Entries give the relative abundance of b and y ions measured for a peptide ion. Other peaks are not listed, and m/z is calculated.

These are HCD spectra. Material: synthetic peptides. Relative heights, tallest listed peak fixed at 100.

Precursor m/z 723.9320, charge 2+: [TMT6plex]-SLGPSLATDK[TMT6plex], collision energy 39
317.202   67 b1
376.276   100 y1
430.286   42 b2
480.782   1 y7(2+)
487.308   37 b3
491.303   14 y2
584.361   1 b4
592.350   20 y3
663.387   23 y4
671.393   14 b5
776.472   7 y5
784.477   12 b6
855.514   10 b7
863.504   4 y6
956.561   4 b8
960.556   15 y7
1017.578   22 y8
1071.588   18 b9
1130.662   8 y9

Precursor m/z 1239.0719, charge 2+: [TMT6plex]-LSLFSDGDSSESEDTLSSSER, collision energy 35
175.119   32 y1
304.162   4 y2
343.254   53 b1
391.194   6 y3
430.286   65 b2
478.226   7 y4
543.370   50 b3
565.258   16 y5
678.342   9 y6
690.439   41 b4
777.471   14 b5
779.389   100 y7
892.498   75 b6
894.416   17 y8
949.519   6 b7
1023.459   6 y9
1064.546   48 b8
1110.491   25 y10
1151.578   10 b9
1326.566   10 y12
1367.653   14 b11
1413.598   62 y13
1454.685   4 b12
1528.625   4 y14
1585.646   59 y15
1698.754   16 b14
1700.673   5 y16
1787.705   16 y17
1934.773   10 y18

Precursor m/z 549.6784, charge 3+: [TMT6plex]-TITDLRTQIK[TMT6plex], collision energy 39
331.218   4 b1
376.276   8 y1
444.302   3 b2
465.285   2 b6(2+)
489.360   5 y2
494.329   100 y6(2+)
545.350   2 b3
617.418   2 y3
658.909   2 y9(2+)
660.377   31 b4
718.466   4 y4

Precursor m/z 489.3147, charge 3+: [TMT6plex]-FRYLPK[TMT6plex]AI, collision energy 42
132.102   16 y1
203.139   12 y2
267.173   80 b2(2+)
329.228   8 y4(2+)
348.705   18 b3(2+)
377.239   25 b1
405.247   13 b4(2+)
453.774   12 b5(2+)
533.340   11 b2
560.397   29 y3
632.403   4 b6(2+)
657.450   100 y4
696.403   7 b3
770.534   9 y5
809.487   8 b4
906.540   9 b5
933.597   4 y6

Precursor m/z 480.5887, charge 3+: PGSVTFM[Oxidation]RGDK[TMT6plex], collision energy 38
155.081   72 b2
242.114   50 b3
352.716   17 y4(2+)
376.276   56 y1
499.768   6 y6(2+)
548.324   39 y3
550.292   33 y7(2+)
599.826   11 y8(2+)
643.342   39 y9(2+)
671.853   100 y10(2+)

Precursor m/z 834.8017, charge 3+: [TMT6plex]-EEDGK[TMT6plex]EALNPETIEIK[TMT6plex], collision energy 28
359.213   28 b1
376.276   100 y1
488.255   8 b2
489.360   40 y2
573.806   36 b6(2+)
603.282   37 b3
609.324   38 b7(2+)
618.402   37 y3
665.866   49 b8(2+)
722.888   84 b9(2+)
731.486   22 y4
832.534   37 y5
886.459   9 b12(2+)
961.577   8 y6
1007.523   18 b14(2+)
1058.630   60 y7
1172.672   23 y8
1330.725   13 b8
1444.768   13 b9

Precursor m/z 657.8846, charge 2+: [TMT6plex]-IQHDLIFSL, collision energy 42
110.071   7 H immonium
132.102   1 y1
219.134   3 y2
343.254   5 b1
362.203   100 b4(2+)
418.745   9 b5(2+)
471.313   15 b2
608.372   2 b3
723.399   11 b4
836.483   3 b5

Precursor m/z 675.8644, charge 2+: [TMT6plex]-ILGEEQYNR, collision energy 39
175.119   78 y1
289.162   13 y2
343.254   100 b1
452.225   11 y3
456.338   43 b2
513.360   25 b3
580.284   40 y4
642.402   60 b4
709.326   27 y5
771.445   47 b5
838.369   5 y6
895.390   31 y7
899.504   37 b6
1008.474   52 y8
1062.567   7 b7

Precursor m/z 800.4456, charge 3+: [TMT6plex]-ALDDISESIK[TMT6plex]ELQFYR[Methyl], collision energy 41
189.135   65 y1
301.207   52 b1
352.198   8 y2
414.291   19 b2
499.266   9 y3
529.318   46 b3
613.858   6 y7(2+)
627.325   10 y4
644.345   100 b4
670.400   4 y8(2+)
713.916   12 y9(2+)
740.409   19 y5
757.429   21 b5
765.943   11 b10(2+)
778.438   3 y10(2+)
821.954   6 y11(2+)
830.464   21 b11(2+)
844.461   11 b6
869.452   10 y6
878.496   11 y12(2+)
887.006   6 b12(2+)
936.009   5 y13(2+)
951.035   8 b13(2+)
973.504   11 b7
993.523   3 y14(2+)
1024.569   2 b14(2+)
1050.065   3 y15(2+)
1060.536   12 b8
1173.620   5 b9
1226.709   5 y7
1426.826   5 y9
1642.900   4 y11

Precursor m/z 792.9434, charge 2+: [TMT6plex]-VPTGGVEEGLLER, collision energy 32
175.119   12 y1
304.162   1 y2
329.239   79 b1
417.246   1 y3
527.339   2 b3
587.351   12 y5
628.828   7 y12(2+)
641.382   2 b5
716.394   7 y6
740.450   3 b6
845.436   3 y7
869.493   4 b7
944.505   1 y8
998.536   5 b8
1001.526   2 y9
1055.557   5 b9
1058.548   6 y10
1159.595   6 y11
1168.641   4 b10
1256.648   100 y12
1281.725   2 b11
1410.768   4 b12

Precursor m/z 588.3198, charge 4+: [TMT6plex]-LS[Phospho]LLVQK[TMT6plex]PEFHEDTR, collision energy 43
175.119   13 y1
276.167   100 y2
329.151   13 y5(2+)
343.254   29 b1
391.194   7 y3
402.685   3 y6(2+)
510.253   5 b2
515.733   3 y8(2+)
520.236   14 y4
623.337   6 b3
657.295   10 y5
660.906   3 b7(2+)
694.362   6 y9(2+)
736.421   11 b4
758.391   4 y10(2+)
773.954   1 b9(2+)
804.363   7 y6
807.925   4 y11(2+)
835.489   2 b5
933.406   2 y7
1030.459   12 y8